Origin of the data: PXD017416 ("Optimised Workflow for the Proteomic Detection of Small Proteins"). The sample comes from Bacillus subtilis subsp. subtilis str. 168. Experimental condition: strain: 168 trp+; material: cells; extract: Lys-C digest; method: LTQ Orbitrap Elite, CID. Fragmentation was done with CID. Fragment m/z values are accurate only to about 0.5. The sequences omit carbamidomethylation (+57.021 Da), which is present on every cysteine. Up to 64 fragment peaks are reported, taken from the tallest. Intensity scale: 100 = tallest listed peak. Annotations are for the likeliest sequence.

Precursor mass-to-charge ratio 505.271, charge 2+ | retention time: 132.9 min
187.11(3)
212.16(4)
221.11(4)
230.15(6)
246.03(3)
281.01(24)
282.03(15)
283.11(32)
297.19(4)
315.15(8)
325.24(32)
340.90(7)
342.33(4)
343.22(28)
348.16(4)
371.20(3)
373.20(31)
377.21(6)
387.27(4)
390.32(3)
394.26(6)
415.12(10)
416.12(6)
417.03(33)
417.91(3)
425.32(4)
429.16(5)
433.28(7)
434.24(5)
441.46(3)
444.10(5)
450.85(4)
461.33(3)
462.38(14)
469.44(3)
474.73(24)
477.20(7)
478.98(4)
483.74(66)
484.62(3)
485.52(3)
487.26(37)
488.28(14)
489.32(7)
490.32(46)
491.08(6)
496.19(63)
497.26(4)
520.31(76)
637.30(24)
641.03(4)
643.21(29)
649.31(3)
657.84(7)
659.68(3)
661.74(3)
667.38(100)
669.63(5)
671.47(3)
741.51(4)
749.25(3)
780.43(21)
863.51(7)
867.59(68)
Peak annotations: 373.20 y3, 520.31 y4, 667.38 y5, 780.43 y6, 867.59 y7, 230.15 b2, 343.22 b3, 490.32 b4, 637.30 b5, 863.51 b7, 649.31 y5-H2O, 212.16 b2-H2O, 325.24 b3-H2O, 315.15 a3, 462.38 a4, 496.19 parent-H2O++
Peptide: (carb)-VSLFFPEK
Estimated confidence: highly likely, 85%
Elemental formula: C49H72N10O13
Theoretical neutral mass: 1008.5280 Da
Intensity explained: 54%
Bonds covered: 6 of 7
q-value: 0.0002